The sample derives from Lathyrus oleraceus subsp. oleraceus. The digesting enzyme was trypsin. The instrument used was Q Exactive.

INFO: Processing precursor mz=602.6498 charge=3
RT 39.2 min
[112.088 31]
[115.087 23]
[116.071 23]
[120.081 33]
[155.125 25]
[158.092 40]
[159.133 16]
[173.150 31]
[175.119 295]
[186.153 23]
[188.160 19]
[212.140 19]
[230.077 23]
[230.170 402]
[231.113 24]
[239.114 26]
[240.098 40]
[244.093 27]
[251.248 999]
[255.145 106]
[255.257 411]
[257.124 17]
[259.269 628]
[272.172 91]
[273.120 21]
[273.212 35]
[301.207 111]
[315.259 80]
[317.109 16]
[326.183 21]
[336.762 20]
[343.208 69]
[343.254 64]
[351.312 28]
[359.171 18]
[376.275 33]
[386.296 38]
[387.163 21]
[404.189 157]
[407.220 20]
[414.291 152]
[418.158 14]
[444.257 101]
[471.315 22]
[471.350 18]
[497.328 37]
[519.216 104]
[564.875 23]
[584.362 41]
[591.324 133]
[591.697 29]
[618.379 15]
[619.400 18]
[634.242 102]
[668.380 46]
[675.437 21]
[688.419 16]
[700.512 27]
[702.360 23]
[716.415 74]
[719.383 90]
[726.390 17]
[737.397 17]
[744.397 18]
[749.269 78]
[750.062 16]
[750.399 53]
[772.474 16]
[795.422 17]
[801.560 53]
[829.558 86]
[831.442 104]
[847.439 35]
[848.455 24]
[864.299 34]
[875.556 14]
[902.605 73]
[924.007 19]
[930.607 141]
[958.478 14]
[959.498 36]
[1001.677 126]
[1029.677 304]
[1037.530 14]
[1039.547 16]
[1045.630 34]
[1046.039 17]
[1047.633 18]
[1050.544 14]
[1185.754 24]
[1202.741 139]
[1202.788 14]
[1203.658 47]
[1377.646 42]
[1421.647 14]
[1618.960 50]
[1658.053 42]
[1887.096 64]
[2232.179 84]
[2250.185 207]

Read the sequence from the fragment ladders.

Precursor record: m/z 602.6498 | charge 3+ | neutral mass 1804.928 Da.

y series, read from the C-terminus, beginning at water plus a proton (19.018):
y1 175.119: +156.101 = R
y2 272.172: +97.053 = P
y3 343.208: +71.036 = A
y4 444.257: +101.049 = T
y5 591.324: +147.067 = F
y6 719.383: +128.059 = Q
y7 847.439: +128.056 = Q
How far from the last y ion to MH+? 958.50 = an unread stretch

b ions read from the N-terminal end; the starting point is a proton (1.007):
b1 301.207: +300.200 = A with the terminal +229.16
b2 414.291: +113.084 = L/I
b ion 716.415: +302.124 = an unread stretch
b ion 831.442: +115.027 = D
b ion 959.498: +128.056 = Q

These steps get as far as (+229.16)-AL[gap 302.124]DQQQFTAPR, leaving the gaps open. Each L may be isoleucine.

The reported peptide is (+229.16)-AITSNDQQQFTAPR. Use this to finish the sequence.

The gap of 302.124 is TSN, calculated 302.123.
Its calculated mass is 1804.927 Da, and the precursor gives 1804.928.

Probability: 0.99
Explained peaks: 230.17 (intact tag), 175.12 (y1), 414.29 (b2), 591.32 (y5), 301.21 (b1), 255.15 (y2-NH3), 831.44 (b6), 444.26 (y4), 272.17 (y2), 719.38 (y6), 716.42 (b5), 343.21 (y3), 584.36 (b4-H2O), 158.09 (y1-NH3), 386.30 (a2), 497.33 (b3-H2O), 959.50 (b7), 273.21 (a1), 847.44 (y7), 120.08 (F immonium), 112.09 (R-NH3 immonium), 702.36 (y6-NH3), 326.18 (y3-NH3), 317.11 (internal-SND), 688.42 (a5), 958.48 (y8-NH3), 418.16 (internal-TSND)
Probably mixed in: (+229.16)-IK(+229.16)ETVVGK(+229.16)DDDDNDR/4 at m/z 602.33, with 404.19 (y3), 519.22 (y4), 634.24 (y5), 700.51 (b2), 749.27 (y6), 829.56 (b3), 864.30 (y7), 930.61 (b4), 1029.68 (b5), 1185.75 (b7), 1377.65 (y10), 1658.05 (b9)